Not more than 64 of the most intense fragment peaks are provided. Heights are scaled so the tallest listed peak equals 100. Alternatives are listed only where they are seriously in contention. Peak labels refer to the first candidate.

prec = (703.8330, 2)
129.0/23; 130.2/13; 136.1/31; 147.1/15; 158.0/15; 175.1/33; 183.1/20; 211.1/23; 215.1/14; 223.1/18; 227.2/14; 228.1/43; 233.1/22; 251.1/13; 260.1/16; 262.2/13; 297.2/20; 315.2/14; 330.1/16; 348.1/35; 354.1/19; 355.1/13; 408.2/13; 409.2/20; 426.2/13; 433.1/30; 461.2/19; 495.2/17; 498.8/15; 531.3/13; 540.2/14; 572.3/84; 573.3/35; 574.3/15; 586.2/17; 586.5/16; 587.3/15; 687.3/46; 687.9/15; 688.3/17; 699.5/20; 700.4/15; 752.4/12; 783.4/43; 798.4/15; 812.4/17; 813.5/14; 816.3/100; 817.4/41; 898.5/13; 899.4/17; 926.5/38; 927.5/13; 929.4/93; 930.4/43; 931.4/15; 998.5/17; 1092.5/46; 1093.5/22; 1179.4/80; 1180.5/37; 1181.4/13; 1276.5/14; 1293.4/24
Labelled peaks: 175.1 is y1 +R, 262.2 is y2 +S, 409.2 is y3 +F, 572.3 is y4 +Y, 687.3 is y5 +D, 816.3 is y6 +E, 929.4 is y7 +L, 1092.5 is y8 +Y, 1179.4 is y9 +S, 1293.4 is y10 +N, 228.1 is b2 +IN, 315.2 is b3 +S, 998.5 is b8, 158.0 is y1-NH3, 798.4 is y6-H2O, 1276.5 is y10-NH3, 211.1 is b2-NH3, 297.2 is b3-H2O, 461.2 is b4-NH3, 136.1 is Imm-Y, 573.3 is y4 iso1, 817.4 is y6 iso1, 930.4 is y7 iso1, 1093.5 is y8 iso1, 1180.5 is y9 iso1
ID: INSYLEDYFSR
Match confidence: 99%
Formula: C64H91N15O21; Monoisotopic mass: 1405.6514 Da; Explained intensity: 57%; Protein: TPR repeat (Tery_1518, Q115M2); Protein positions: 464-474; Stretches of unproven order: none

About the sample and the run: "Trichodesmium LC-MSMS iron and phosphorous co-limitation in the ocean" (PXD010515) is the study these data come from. The specimen is from Trichodesmium erythraeum IMS101. Sample details: strain: IMS101. The peptides come from proteins digested with trypsin. Measured on Orbitrap Fusion. Fragments were measured at unit resolution, so match them within 0.5 m/z.